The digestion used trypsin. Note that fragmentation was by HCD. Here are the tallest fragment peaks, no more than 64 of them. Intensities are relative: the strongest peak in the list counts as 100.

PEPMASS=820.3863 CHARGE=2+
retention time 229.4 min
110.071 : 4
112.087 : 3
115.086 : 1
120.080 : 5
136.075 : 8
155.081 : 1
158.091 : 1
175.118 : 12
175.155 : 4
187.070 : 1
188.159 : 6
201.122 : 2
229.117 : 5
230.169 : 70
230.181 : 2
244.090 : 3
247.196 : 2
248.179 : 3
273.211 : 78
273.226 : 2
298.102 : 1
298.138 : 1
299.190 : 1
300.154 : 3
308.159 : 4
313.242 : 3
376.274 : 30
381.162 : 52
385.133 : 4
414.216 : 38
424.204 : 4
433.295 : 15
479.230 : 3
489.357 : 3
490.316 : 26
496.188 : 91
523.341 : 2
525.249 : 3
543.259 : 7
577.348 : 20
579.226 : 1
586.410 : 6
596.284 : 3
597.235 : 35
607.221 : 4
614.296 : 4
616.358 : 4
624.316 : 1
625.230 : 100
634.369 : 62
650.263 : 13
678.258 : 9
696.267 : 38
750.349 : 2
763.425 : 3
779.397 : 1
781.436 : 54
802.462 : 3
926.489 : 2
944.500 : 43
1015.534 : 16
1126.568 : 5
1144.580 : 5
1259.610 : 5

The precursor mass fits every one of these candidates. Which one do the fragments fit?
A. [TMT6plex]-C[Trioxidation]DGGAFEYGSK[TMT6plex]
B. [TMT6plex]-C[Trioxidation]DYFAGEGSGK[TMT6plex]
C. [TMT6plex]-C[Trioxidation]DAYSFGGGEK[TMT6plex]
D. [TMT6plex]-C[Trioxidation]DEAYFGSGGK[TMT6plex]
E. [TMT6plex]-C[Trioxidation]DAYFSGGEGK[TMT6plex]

D, sequence [TMT6plex]-C[Trioxidation]DEAYFGSGGK[TMT6plex]. b and y ions with a match: 5 for A, 8 for B, 5 for C, 14 for D and 7 for E.

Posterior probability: 0.90
Ions assigned: b3 = 625.230; b2 = 496.188; tag ion = 230.169; y5 = 634.369; y6 = 781.436; b1 = 381.162; y7 = 944.500; b4 = 696.267; a3 = 597.235; y1 = 376.274; y3 = 490.316; y4 = 577.348; y8 = 1015.534; y2 = 433.295; b4-H2O = 678.258; imm. Y = 136.075; y9-H2O = 1126.568; y10 = 1259.610; imm. F = 120.080; y9 = 1144.580; y5-H2O = 616.358; b3-H2O = 607.221; y6-H2O = 763.425; y7-H2O = 926.489